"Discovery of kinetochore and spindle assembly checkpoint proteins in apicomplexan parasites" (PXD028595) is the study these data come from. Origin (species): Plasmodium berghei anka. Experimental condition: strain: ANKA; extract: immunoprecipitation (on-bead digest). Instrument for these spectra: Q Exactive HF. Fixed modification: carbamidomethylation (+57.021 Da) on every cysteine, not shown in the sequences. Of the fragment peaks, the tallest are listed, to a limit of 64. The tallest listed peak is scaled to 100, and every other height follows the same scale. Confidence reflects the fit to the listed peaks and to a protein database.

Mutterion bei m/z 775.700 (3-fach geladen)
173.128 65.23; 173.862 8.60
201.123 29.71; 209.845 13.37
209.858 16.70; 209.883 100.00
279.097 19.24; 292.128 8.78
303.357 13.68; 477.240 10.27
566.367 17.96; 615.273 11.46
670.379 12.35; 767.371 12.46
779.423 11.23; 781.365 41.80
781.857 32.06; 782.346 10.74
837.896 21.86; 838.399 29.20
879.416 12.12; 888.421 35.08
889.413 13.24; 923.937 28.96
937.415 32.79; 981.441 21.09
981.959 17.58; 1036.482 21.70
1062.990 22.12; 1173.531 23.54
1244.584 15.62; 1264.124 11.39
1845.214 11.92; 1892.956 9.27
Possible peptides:
- SLYDATISETAHVCSNVSQSR: 99%
Elemental formula: C95H153N29O37S
Matched intensity: 64%
Bond coverage: 11 of 20
Observed mass: 2324.078 Da
Order not fixed by the main ion series: S1-L2, S8-T10, C14-V17, S18-R21
Assigned peaks: a2 (173.128), b2 (201.123), int YD (279.097), y4 (477.240), y14++ (781.365), y14++ 13C (781.857), y14++ 13C2 (782.346), y15++ (837.896), y15++ 13C (838.399), y16-H2O++ (879.416), y16++ (888.421), y17++ (923.937), y8 (937.415), y18++ (981.441), y18++ 13C (981.959), y9 (1036.482), y19++ (1062.990), y10 (1173.531), y11 (1244.584)